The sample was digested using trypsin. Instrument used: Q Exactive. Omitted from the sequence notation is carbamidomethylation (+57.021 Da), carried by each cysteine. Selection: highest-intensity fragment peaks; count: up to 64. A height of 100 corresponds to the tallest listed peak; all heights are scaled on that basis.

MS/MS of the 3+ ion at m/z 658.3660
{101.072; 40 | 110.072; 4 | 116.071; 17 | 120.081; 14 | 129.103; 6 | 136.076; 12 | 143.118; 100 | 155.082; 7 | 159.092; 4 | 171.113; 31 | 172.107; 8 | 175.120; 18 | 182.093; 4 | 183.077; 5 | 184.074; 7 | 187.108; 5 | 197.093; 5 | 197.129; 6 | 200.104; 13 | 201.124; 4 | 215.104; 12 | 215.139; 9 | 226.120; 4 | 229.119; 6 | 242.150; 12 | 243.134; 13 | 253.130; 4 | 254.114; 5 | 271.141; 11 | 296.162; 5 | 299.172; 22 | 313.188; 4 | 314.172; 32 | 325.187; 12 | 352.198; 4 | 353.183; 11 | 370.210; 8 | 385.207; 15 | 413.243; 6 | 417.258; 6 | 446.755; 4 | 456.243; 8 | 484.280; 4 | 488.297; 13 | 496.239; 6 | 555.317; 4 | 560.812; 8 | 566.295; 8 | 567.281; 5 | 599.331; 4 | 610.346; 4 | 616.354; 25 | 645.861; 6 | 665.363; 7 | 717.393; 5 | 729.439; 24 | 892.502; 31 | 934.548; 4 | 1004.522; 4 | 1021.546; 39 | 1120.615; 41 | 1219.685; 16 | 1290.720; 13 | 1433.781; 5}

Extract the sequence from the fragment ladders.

With a charge of 3+, the precursor at m/z 658.3660 amounts to 1972.076 Da as a neutral molecule.

Reading from the C-terminal end, the y series starts at water plus a proton (19.018):
y1 175.120: +156.102 = R
y3 417.258: +242.138 = perhaps E + L/I, or K + N (order unknown)
y4 488.297: +71.039 = A
y5 616.354: +128.057 = Q
y6 729.439: +113.085 = L/I
y7 892.502: +163.063 = Y
y8 1021.546: +129.044 = E
y9 1120.615: +99.069 = V
y10 1219.685: +99.070 = V
y11 1290.720: +71.035 = A
y12 1433.781: +143.061 = E(+14.02)
Between the last y ion and the whole peptide (MH+): 539.30 = an unresolved gap

b fragments, read from the N-terminus, starting with one proton (1.007):
b2 171.113: +170.106 = perhaps A + V, or G + L/I (order unknown)
b3 299.172: +128.059 = Q
b4 370.210: +71.038 = A

Between the cleavages of b 370.210 and y 1433.781, by the precursor mass: 170.10 = perhaps A + V, or G + L/I (order unknown)

From these steps alone: (170.106 Da)QA(170.10 Da)E[+14.0157]AVVEYLQA(242.138 Da)R. Mass does not tell L from I, so L stands for either.

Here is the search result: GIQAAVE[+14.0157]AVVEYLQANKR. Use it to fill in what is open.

The gap of 170.106 is GI, calculated 170.106.
The gap of 170.10 is AV, calculated 170.106.
The gap of 242.138 is NK, calculated 242.138.
Whole peptide: calculated 1972.074 Da, measured 1972.076.

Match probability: 90%
Ion assignments: 101.07 [Imm-Q] | 136.08 [Imm-Y] | 143.12 [a(2)] | 171.11 [b(2)] | 172.11 [internal-QA-CO] | 175.12 [y(1)] | 187.11 [internal-E[+14.0157]A-CO] | 197.09 [internal-E[+14.0157]A-H2O] | 200.10 [internal-QA] | 201.12 [internal-VE-CO] | 215.10 [internal-E[+14.0157]A] | 215.14 [internal-VE[+14.0157]-CO] | 229.12 [internal-VE] | 242.15 [internal-IQ] | 243.13 [internal-VE[+14.0157]] | 271.14 [internal-QAA] | 296.16 [internal-AVE[+14.0157]-H2O] | 299.17 [b(3)] | 313.19 [internal-IQA] | 314.17 [internal-AVE[+14.0157]] | 352.20 [b(4)-H2O] | 353.18 [b(4)-NH3] | 370.21 [b(4)] | 385.21 [internal-AAVE[+14.0157]] | 413.24 [internal-VE[+14.0157]AV] | 417.26 [y(3)] | 446.76 [y(7) 2+] | 488.30 [y(4)] | 560.81 [y(9) 2+] | 599.33 [y(5)-NH3] | 610.35 [y(10) 2+] | 616.35 [y(5)] | 645.86 [y(11) 2+] | 665.36 [b(7)-H2O] | 717.39 [y(12) 2+] | 729.44 [y(6)] | 892.50 [y(7)] | 1004.52 [y(8)-NH3] | 1021.55 [y(8)] | 1120.62 [y(9)] | 1219.69 [y(10)] | 1290.72 [y(11)] | 1433.78 [y(12)]